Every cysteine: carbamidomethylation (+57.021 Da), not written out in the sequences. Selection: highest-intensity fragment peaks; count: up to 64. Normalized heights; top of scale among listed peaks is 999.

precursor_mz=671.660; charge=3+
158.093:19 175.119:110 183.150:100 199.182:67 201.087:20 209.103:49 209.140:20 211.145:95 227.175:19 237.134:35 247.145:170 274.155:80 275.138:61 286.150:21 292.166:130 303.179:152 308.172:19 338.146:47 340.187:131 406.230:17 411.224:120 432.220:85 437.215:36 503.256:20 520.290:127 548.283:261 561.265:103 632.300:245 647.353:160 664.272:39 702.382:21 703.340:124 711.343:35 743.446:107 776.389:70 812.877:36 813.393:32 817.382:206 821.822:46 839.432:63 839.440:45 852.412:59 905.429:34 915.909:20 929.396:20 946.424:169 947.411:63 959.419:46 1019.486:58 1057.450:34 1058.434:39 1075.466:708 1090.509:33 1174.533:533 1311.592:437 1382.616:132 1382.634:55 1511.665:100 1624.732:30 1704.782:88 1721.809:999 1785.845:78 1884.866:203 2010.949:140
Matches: {"KYPLEAHVEENAAEEQR": "high, 99%"}
Elemental formula: C86H133N25O31; Calculated monoisotopic mass: 2011.9599 Da; Intensity explained: 81%; Cleavages seen: 16 of 16; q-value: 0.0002; Source protein: 4-aminobutyrate aminotransferase (BJF96_g9582, A0A2J8CPC2); Residues: 216-232; Protein's organism: Verticillium dahliae; Neutral mass: 2011.958 Da; Order not shown by the fragments: none
Labelled peaks: 158.093 [y1-NH3] | 175.119 [y1] | 183.150 [int PL-CO] | 201.087 [int EA] | 209.103 [int AH] | 209.140 [int HV-CO] | 211.145 [int PL] | 237.134 [int HV] | 274.155 [b2-H2O] | 275.138 [b2-NH3] | 286.150 [y2-NH3] | 292.166 [b2] | 303.179 [y2] | 308.172 [int AHV] | 338.146 [int EAH] | 340.187 [int PLE] | 411.224 [b7-H2O++] | 432.220 [y3] | 437.215 [int EAHV] | 548.283 [int PLEAH] | 561.265 [y4] | 632.300 [y5] | 647.353 [int PLEAHV] | 702.382 [b6] | 703.340 [y6] | 812.877 [y14++] | 817.382 [y7] | 839.440 [b7] | 852.412 [y15-H2O++] | 929.396 [y8-NH3] | 946.424 [y8] | 1057.450 [y9-H2O] | 1058.434 [y9-NH3] | 1075.466 [y9] | 1174.533 [y10] | 1311.592 [y11] | 1382.634 [y12] | 1511.665 [y13] | 1704.782 [y15-NH3] | 1721.809 [y15] | 1884.866 [y16]

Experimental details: The sample comes from Verticillium dahliae JR2. Conditions of this sample: strain: JR2; material: mycelium; medium: potato dextrose medium; time: 72 h growth; extract: GFP-Trap affinity pull-down. Enzymatic digestion was performed using trypsin. The experiment used Q Exactive HF as its mass spectrometer. The peak lists were processed by MaxQuant, which moves fragments of known charge to their 1+ m/z.